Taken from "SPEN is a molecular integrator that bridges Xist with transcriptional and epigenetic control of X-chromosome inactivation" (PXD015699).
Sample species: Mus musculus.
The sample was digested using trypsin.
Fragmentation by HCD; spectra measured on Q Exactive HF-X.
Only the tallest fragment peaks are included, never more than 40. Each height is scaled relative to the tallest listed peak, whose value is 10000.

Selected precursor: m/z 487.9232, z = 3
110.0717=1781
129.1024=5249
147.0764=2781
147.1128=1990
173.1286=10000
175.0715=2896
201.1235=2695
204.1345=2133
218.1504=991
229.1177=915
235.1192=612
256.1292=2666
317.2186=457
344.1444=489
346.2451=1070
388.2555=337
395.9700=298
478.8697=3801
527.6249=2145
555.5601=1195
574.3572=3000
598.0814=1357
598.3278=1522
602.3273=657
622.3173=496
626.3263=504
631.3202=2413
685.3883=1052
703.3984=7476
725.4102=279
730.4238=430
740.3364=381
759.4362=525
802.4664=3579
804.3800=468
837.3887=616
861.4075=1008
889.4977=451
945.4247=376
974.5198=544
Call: SIASESQENKAIGK - high
Modified residues: none; Calculated monoisotopic mass: 1460.7471 Da; Explained intensity: 37%; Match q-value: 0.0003; Precursor neutral mass: 1460.748 Da; Residues the ladder does not order: S1-I2, A3-E5, S6-Q7, E8-K10
Ion assignments: 129.1024 y1-H2O; 147.1128 y1; 173.1286 a2; 201.1235 b2; 204.1345 y2; 317.2186 y3; 388.2555 y4; 622.3173 y12-H2O²⁺; 631.3202 y12²⁺; 759.4362 y7; 974.5198 y9